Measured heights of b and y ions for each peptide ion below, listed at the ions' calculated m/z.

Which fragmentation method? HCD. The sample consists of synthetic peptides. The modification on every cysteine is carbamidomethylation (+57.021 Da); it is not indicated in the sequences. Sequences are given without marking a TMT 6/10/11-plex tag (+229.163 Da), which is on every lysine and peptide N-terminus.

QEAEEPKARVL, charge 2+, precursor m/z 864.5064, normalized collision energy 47
231.17 19 y2+
358.23 100 b1+
387.27 20 y3+
456.81 5 y6++
458.31 20 y4+
487.27 92 b2+
558.31 38 b3+
635.86 8 b7++
687.35 56 b4+
816.39 44 b5+
912.62 87 y6+
913.45 4 b6+
1041.66 17 y7+
1170.70 5 y8+
1241.74 18 y9+
1370.78 6 y10+

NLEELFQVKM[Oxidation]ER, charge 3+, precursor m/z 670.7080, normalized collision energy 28
175.12 95 y1+
304.16 8 y2+
344.21 32 b1+
404.73 9 y4++
454.27 6 y5++
457.30 17 b2+
518.29 15 y6++
586.34 37 b3+
591.83 11 y7++
648.37 100 y8++
712.89 31 y9++
715.38 69 b4+
777.41 12 y10++
780.46 31 b9++
828.47 37 b5+
833.96 14 y11++
853.98 7 b10++
918.50 58 b11++
975.53 14 b6+
1103.59 8 b7+

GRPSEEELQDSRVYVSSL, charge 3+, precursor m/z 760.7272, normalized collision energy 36
132.10 12 y1+
219.13 21 y2+
222.15 5 b2++
306.17 4 y3+
314.19 2 b4++
378.71 10 b5++
443.24 16 b6++
443.29 3 b2+
507.76 32 b7++
564.30 14 b8++
628.33 18 b9++
685.84 100 b10++
729.36 5 b11++
756.42 2 b5+
807.41 7 b12++
823.47 2 y7+
856.94 3 b13++
885.46 2 b6+
910.50 61 y8+
938.47 14 b14++
988.01 12 b15++
997.49 11 y17++
1014.51 9 b7+
1025.53 12 y9+
1031.52 9 b16++
1075.04 4 b17++
1127.59 4 b8+
1153.58 13 y10+
1255.65 1 b9+
1266.67 10 y11+
1370.67 6 b10+
1395.71 6 y12+
1524.75 3 y13+
1837.88 1 y16+

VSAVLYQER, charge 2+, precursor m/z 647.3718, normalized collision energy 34
175.12 94 y1+
304.16 8 y2+
329.24 70 b1+
416.27 24 b2+
432.22 5 y3+
487.31 37 b3+
586.38 88 b4+
595.28 12 y4+
699.46 100 b5+
708.37 13 y5+
807.44 12 y6+
862.52 30 b6+
878.47 16 y7+
965.51 66 y8+
990.58 11 b7+
1119.62 19 b8+

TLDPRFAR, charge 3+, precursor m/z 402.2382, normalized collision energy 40
175.12 32 y1+
246.16 8 y2+
275.17 9 y4++
323.69 100 y5++
331.22 32 b1+
393.22 36 y3+
444.30 13 b2+
559.33 46 b3+

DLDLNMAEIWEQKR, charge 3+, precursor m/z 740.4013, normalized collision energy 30
175.12 39 y1+
330.72 42 y3++
345.20 43 b1+
458.28 9 b2+
488.28 9 y5++
544.82 71 y6++
573.31 71 b3+
609.35 8 y7++
644.86 11 y8++
686.39 22 b4+
710.38 16 y9++
767.41 14 y10++
789.48 13 y4+
800.44 37 b5+
823.95 100 y11++
881.46 15 y12++
931.48 10 b6+
938.00 22 y13++
975.56 18 y5+
1023.04 30 b13++
1088.64 10 y6+
1131.56 40 b8+
1244.64 11 b9+

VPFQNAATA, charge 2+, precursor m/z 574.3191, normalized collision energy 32
191.10 72 y2+
262.14 6 y3+
329.24 94 b1+
426.29 8 b2+
573.36 94 b3+
575.28 3 y6+
701.42 100 b4+
815.46 58 b5+
886.50 58 b6+
957.54 52 b7+

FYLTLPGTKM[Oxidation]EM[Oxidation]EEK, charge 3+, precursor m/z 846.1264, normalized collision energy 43
376.28 44 y1+
377.24 100 b1+
505.32 20 y2+
540.30 75 b2+
634.36 12 y3+
653.39 48 b3+
740.45 4 b9++
754.43 50 b4+
867.52 16 b5+
878.49 2 b11++
1021.59 2 b7+
1122.64 2 b8+

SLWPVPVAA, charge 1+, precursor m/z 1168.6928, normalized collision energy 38
161.09 1 y2+
260.16 1 y3+
317.20 50 b1+
357.21 15 y4+
430.29 100 b2+
456.28 1 y5+
616.37 86 b3+
713.42 15 b4+
812.49 16 b5+
1008.61 1 b7+

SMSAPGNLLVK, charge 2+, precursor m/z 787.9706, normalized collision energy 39
317.20 46 b1+
376.28 100 y1+
448.24 41 b2+
475.34 54 y2+
485.32 5 y7++
535.27 89 b3+
588.43 34 y3+
606.31 99 b4+
701.51 15 y4+
703.36 2 b5+
760.39 9 b6+
815.56 9 y5+
872.58 9 y6+
874.43 34 b7+
969.63 67 y7+
987.51 28 b8+
1040.67 11 y8+
1100.60 23 b9+
1127.70 11 y9+
1199.67 12 b10+
1258.74 7 y10+

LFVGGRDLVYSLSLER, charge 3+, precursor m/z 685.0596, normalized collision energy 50
175.12 100 y1+
304.16 11 y2+
343.25 70 b1+
417.25 7 y3+
430.27 6 b6++
487.78 31 b7++
490.32 73 b2+
504.28 12 y4+
544.33 11 b8++
589.39 27 b3+
593.86 10 b9++
617.36 9 y5+
646.41 17 b4+
675.39 7 b10++
703.43 12 b5+
704.39 18 y6+
718.91 6 b11++
867.46 18 y7+
966.53 8 y8+
1079.61 8 y9+
1194.64 3 y10+

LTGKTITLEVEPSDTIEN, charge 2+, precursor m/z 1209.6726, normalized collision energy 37
133.06 3 y1+
262.10 6 y2+
343.25 14 b1+
375.19 2 y3+
444.30 7 b2+
501.32 2 b3+
708.45 100 b9++
757.98 43 b10++
775.35 8 y7+
822.50 70 b11++
858.58 7 b4+
871.03 4 b12++
914.55 2 b13++
959.63 7 b5+
972.06 14 b14++
1022.58 4 b15++
1072.71 8 b6+
1173.76 7 b7+
1286.84 4 b8+
1415.89 6 b9+
1514.96 2 b10+
1644.00 1 b11+

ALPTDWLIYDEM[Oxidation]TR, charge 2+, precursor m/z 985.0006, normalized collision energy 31
175.12 9 y1+
276.17 3 y2+
301.21 56 b1+
414.29 100 b2+
423.20 4 y3+
552.24 27 y4+
612.39 4 b4+
667.27 2 y5+
727.42 66 b5+
778.36 1 y12++
830.33 7 y6+
834.90 4 y13++
913.50 10 b6+
943.42 7 y7+
1026.58 18 b7+
1056.50 5 y8+
1139.67 15 b8+
1242.58 29 y9+
1302.73 4 b9+
1357.61 3 y10+
1417.76 25 b10+
1458.66 4 y11+
1546.80 6 b11+
1555.71 40 y12+
1668.79 7 y13+